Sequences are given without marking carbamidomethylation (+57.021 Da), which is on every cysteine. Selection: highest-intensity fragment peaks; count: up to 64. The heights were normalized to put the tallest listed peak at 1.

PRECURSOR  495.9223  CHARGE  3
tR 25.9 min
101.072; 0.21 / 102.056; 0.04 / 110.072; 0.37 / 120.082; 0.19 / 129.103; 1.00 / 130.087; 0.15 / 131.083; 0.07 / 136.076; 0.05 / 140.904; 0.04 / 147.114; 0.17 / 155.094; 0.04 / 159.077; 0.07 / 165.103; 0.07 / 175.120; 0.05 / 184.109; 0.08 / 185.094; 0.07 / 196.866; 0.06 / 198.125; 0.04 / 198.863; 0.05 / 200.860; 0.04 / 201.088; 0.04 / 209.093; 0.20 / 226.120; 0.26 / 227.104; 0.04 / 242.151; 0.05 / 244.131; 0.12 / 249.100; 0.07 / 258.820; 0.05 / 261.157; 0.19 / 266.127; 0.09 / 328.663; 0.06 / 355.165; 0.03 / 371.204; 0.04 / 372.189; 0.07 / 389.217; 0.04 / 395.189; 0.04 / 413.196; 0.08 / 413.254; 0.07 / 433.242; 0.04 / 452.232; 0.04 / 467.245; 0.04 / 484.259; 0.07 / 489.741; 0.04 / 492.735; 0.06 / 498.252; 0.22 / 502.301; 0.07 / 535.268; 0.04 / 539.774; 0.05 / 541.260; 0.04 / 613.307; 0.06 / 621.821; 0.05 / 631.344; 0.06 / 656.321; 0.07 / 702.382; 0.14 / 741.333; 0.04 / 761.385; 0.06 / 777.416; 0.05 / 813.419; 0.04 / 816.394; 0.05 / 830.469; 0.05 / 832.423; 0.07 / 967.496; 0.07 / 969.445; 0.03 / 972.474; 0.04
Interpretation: DKFQHQAELQNK
Probability: 99%
Other possibilities: n/a
Molecular formula: C64H100N20O21 | Monoisotopic mass: 1484.7372 Da | Precursor error: +5.3 ppm | Explained intensity: 68% | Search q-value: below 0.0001 | Measured neutral mass: 1484.745 Da
What each peak is:
101.072 Q immonium
102.056 E immonium
110.072 H immonium
120.082 F immonium
129.103 y1-H2O
130.087 y1-NH3
131.083 y2++
147.114 y1
201.088 internal-AE
226.120 b2-H2O
227.104 b2-NH3
242.151 internal-LQ
244.131 b2
261.157 y2
266.127 internal-QH
328.663 b5++
371.204 y3-H2O
372.189 y3-NH3
389.217 y3
413.196 internal-FQH
484.259 y8++
492.735 b8++
502.301 y4
539.774 y9-NH3++
613.307 b10++
621.821 y10++
631.344 y5
656.321 b5
702.382 y6
813.419 y7-NH3
967.496 y8

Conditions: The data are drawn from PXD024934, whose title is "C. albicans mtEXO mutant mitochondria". The sample was sourced from Candida albicans. Sample conditions: material: isolated mitochondria; extract: FASP trypsin digest. Enzyme used for proteolysis: trypsin. Precursors were fragmented using HCD; instrument: LTQ Orbitrap Elite.